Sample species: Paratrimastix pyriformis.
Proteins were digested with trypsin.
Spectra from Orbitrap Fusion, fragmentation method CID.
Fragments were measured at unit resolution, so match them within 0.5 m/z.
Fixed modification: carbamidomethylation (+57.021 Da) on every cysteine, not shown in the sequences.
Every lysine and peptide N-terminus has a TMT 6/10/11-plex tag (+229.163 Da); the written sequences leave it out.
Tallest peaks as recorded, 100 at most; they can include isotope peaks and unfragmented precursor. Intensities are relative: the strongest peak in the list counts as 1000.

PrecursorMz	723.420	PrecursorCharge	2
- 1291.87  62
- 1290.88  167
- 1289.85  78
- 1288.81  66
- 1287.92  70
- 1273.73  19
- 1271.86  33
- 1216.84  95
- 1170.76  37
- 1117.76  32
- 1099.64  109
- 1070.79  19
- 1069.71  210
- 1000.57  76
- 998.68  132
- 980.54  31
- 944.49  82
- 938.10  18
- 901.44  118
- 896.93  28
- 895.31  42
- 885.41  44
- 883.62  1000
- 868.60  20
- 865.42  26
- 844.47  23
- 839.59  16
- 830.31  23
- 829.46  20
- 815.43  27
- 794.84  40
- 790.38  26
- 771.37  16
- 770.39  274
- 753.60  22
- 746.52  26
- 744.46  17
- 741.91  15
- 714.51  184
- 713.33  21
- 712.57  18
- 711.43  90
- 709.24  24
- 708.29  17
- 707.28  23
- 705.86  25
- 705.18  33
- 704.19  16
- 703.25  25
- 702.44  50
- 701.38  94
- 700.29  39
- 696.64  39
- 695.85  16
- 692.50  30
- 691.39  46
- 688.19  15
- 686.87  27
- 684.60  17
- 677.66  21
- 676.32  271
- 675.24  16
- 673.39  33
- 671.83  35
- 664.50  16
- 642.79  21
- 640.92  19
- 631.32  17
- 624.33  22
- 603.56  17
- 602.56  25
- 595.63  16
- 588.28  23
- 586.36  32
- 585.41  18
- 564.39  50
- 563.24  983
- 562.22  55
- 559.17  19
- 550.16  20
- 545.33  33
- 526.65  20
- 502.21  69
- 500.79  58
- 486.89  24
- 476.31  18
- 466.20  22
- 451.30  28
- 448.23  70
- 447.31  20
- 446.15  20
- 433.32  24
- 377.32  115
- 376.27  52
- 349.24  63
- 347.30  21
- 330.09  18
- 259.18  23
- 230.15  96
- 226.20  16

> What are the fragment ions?
347.30 -> y3 +ATR | 446.15 -> y4 +V | 673.39 -> y6 +QV | 770.39 -> y7 +P | 883.62 -> y8 +L | 998.68 -> y9 +D | 1069.71 -> y10 +A | 377.32 -> b1 +F | 448.23 -> b2 +A | 563.24 -> b3 +D | 676.32 -> b4 +L | 901.44 -> b6 +PQ | 1000.57 -> b7 +V | 1099.64 -> b8 +V | 1170.76 -> b9 +A | 1271.86 -> b10 +T | 259.18 -> y2-17 | 980.54 -> y9-18 | 349.24 -> a1 | 714.51 -> p-18^2+ | 564.39 -> b3 M+1 | 771.37 -> y7 M+1 | 1070.79 -> y10 M+1

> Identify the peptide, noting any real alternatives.
- FADLPQVVATR	99%